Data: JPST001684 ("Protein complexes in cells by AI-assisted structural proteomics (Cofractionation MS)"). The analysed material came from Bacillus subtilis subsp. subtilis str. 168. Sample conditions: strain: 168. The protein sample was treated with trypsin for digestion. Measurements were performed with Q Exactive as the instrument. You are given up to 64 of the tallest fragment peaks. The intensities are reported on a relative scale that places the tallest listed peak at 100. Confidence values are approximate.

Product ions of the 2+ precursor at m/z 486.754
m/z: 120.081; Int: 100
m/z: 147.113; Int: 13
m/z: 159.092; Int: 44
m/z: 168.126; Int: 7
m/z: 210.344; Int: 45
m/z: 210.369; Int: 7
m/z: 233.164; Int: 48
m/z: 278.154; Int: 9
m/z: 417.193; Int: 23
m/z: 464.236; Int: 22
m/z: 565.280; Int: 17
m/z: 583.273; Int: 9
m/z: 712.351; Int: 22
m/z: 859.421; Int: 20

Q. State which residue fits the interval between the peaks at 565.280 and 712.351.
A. The step is 147.071; phenylalanine (F) has residue mass 147.068 and matches it.

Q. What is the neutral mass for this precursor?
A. From (m/z − 1.00728) × 2 we get 971.493 Da.

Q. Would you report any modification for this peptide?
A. No, there is none to report.

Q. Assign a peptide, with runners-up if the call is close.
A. IFFTWMK (0.99)

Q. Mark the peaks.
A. immonium F 120.081, y1 147.113, immonium W 159.092, a2 233.164, y2 278.154, y3 464.236, y4 565.280, y5 712.351, y6 859.421

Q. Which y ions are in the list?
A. y1, y2, y3, y4, y5 and y6.

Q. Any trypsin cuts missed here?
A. There are none.

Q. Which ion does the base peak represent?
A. m/z 120.081 is immonium F: the immonium ion of phenylalanine.

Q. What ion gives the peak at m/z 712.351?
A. The annotation at m/z 712.351 is y5, which stands for the last 5 residues (FTWMK), charge 1+.